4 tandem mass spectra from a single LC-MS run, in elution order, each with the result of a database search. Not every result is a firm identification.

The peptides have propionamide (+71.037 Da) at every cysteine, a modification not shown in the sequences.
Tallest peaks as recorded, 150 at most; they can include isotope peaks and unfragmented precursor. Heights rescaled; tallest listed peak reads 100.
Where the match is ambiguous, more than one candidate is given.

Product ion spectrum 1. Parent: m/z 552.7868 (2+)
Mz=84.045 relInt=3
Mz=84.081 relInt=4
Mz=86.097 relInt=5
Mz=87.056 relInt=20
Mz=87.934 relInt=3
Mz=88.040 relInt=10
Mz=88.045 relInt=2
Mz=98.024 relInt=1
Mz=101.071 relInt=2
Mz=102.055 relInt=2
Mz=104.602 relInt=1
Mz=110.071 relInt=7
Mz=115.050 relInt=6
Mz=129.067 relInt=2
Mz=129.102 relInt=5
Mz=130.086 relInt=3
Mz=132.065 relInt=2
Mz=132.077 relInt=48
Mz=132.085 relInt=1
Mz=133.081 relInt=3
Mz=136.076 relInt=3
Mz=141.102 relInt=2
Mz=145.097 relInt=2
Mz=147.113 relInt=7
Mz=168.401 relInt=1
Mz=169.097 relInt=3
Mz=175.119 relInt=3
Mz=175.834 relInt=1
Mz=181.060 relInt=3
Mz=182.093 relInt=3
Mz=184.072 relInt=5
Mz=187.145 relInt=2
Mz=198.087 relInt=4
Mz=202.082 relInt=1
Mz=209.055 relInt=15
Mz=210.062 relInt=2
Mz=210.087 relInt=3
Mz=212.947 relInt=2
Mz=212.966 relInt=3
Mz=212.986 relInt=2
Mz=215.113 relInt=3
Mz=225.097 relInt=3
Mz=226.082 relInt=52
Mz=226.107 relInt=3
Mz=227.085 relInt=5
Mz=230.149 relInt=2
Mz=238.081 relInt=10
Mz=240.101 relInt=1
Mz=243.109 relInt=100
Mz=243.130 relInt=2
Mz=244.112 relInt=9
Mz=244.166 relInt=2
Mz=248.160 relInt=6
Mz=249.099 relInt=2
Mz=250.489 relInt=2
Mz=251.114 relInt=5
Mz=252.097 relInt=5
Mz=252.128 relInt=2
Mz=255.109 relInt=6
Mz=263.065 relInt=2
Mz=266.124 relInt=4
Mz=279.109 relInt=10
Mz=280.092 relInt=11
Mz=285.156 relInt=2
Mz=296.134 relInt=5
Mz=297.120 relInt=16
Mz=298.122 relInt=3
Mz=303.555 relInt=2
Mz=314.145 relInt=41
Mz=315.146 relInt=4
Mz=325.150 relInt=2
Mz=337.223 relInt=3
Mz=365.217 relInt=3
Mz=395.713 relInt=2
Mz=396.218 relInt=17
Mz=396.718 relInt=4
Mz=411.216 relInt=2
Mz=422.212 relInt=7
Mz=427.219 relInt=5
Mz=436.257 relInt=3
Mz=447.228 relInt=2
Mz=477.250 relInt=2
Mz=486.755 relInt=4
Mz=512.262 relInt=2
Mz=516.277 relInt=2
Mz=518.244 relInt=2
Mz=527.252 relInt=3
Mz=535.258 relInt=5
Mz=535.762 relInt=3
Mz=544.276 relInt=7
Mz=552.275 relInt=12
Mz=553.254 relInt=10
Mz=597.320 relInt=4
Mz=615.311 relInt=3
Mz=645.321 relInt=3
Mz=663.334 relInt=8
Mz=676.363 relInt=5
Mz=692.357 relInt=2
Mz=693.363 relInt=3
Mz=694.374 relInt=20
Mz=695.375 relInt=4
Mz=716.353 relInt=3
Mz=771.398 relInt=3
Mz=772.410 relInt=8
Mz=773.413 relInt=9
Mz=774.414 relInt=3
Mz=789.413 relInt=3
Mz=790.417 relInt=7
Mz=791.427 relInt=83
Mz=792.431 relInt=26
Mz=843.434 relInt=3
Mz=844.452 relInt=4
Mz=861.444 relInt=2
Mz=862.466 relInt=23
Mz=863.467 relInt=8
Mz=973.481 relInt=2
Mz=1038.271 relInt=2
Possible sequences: unassigned

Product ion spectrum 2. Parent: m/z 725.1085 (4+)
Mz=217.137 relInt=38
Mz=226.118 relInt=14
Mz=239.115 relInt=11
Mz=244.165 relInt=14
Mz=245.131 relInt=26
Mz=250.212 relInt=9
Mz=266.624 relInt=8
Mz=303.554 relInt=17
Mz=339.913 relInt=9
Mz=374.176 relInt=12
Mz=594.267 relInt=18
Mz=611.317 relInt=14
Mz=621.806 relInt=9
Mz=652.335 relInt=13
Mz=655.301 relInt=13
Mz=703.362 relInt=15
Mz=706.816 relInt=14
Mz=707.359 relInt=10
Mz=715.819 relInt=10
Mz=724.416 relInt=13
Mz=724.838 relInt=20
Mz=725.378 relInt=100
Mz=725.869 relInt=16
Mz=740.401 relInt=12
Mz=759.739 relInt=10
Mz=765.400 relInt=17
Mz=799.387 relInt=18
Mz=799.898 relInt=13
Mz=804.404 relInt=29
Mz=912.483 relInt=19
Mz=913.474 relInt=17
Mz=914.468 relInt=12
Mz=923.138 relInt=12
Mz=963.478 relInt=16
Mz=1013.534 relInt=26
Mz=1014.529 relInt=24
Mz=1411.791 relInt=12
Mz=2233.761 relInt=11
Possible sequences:
- MLEMDPQKVNIN[Deamidated]GGAVSLGHPIGM[Oxidation]SGAR as its M+1 isotope [0.85]
- another sequence or form [0.15]
Modifications: deamidation on N12 and oxidation on M24; Species: Bos taurus
Explained peaks: y6 = 594.267, y7 +I = 707.359, y8 +P = 804.404, y17++ = 799.387, y23+++ = 759.739, b2 +ML = 245.131, b3 +E = 374.176, a2 = 217.137

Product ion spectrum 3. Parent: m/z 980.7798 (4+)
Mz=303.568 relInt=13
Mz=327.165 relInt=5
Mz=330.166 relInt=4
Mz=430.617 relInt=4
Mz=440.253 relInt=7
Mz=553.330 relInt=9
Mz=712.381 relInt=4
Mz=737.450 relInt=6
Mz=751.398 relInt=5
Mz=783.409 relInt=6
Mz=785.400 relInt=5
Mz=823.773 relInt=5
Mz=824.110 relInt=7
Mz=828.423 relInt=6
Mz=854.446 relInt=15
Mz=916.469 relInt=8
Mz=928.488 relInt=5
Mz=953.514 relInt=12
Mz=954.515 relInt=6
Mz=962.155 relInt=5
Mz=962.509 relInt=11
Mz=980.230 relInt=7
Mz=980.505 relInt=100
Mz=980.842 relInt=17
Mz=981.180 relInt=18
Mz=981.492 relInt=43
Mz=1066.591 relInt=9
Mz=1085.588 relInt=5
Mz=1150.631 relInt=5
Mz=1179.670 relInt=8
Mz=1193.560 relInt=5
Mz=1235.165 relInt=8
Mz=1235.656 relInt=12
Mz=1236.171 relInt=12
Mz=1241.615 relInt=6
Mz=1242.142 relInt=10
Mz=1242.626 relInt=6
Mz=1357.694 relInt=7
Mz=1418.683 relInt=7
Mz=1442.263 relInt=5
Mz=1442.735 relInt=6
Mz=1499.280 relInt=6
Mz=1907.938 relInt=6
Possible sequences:
- EQIPAGTLLLAVEDPEVHVGSGGATLNALLVAAEHLSAR as its M+1 isotope [0.55]
- another sequence or form [0.45]
Explained peaks: y6 = 712.381, y7 +A = 783.409, y8 +A = 854.446, y9 +V = 953.514, y10 +L = 1066.591, y11 +L = 1179.670, y25++ = 1235.165, y25+++ = 823.773, y29++ = 1442.263, int PAGT = 327.165, int PAGTL = 440.253, int PAGTLL = 553.330, y25+++ M+1 = 824.110, y9 M+1 = 954.515, y25++ M+1 = 1235.656

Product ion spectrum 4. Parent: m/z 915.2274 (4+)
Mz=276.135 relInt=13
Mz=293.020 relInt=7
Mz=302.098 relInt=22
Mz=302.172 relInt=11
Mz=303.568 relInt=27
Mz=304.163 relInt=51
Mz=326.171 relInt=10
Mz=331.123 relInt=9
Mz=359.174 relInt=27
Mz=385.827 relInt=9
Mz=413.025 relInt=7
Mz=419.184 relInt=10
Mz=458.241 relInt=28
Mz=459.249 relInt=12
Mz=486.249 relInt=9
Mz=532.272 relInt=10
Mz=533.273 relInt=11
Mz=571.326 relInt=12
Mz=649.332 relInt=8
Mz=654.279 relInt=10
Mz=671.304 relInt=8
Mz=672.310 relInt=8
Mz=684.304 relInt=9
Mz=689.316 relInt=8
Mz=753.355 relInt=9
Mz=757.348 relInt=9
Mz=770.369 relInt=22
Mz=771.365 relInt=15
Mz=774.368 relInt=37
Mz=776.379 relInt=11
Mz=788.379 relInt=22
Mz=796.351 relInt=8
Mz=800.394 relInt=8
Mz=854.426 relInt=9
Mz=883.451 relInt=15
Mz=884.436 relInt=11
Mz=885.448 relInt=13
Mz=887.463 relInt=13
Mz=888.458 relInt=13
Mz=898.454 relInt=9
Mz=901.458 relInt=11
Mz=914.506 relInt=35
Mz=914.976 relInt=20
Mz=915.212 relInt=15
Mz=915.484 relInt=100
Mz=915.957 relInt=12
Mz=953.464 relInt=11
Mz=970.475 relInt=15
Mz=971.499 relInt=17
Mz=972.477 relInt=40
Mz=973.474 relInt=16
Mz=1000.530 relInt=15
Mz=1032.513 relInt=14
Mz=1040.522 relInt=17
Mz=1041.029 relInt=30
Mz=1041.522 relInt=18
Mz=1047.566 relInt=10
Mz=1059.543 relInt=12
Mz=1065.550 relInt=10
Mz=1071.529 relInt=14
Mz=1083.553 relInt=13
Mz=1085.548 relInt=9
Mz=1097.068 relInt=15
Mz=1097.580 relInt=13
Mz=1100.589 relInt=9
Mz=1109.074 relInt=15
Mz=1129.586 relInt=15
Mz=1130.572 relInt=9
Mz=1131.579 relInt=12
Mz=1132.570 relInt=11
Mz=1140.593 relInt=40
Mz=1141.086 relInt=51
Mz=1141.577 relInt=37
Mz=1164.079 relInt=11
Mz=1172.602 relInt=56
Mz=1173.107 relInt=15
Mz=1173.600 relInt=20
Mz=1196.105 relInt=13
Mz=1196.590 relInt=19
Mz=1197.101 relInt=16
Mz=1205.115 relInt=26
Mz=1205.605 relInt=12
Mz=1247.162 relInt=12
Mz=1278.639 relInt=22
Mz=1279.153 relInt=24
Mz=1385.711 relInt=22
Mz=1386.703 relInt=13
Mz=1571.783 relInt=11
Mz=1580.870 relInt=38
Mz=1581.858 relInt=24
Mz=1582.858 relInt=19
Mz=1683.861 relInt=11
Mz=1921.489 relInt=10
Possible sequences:
- SITNDSAVLSLFQSINTM[Oxidation]HPQLLELLNQLDER as its M+2 isotope [0.65]
- SITNDSAVLSLFQ[Deamidated]SINTM[Oxidation]HPQLLELLNQLDER as its M+1 isotope [0.20]
- another sequence or form [0.15]
Either deamidation, or the instrument picked a heavier isotope.
Species: Bos taurus
Explained peaks under the best match: y2 +ER = 304.163, y3 +D = 419.184, y4 +L = 532.272, y6 +NQ = 774.368, y7 +L = 887.463, y8 +L = 1000.530, y9 +E = 1129.586, y13 = 1580.870, y17++ = 1040.522, y18++ +I = 1097.068, y19++ +S = 1140.593, b3 +SIT = 302.172, b7 = 689.316, b8 +V = 788.379, b9 +L = 901.458, y6-NH3 = 757.348, y19-H2O++ = 1131.579, y20-NH3++ = 1196.105, b7-H2O = 671.304, b8-H2O = 770.369, b9-H2O = 883.451, b9-NH3 = 884.436, b10-H2O = 970.475, b11-H2O = 1083.553, int TND = 331.123, y4 M+1 = 533.273, b7-H2O M+1 = 672.310, b8-H2O M+1 = 771.365, y17++ M+1 = 1041.029, y17++ M+2 = 1041.522, y19++ M+1 = 1141.086

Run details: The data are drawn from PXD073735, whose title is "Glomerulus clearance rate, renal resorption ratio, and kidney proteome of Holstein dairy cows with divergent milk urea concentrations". The sample was taken from Bos taurus. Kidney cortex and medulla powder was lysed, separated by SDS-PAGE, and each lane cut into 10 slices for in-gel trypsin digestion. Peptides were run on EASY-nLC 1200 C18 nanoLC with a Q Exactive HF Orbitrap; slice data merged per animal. Recorded for this sample: strain: German Holstein; material: kidney cortex and medulla; medium: total mixed ration, 15% crude protein. Protein cleavage by trypsin. Tandem mass spectra were obtained on Q Exactive HF.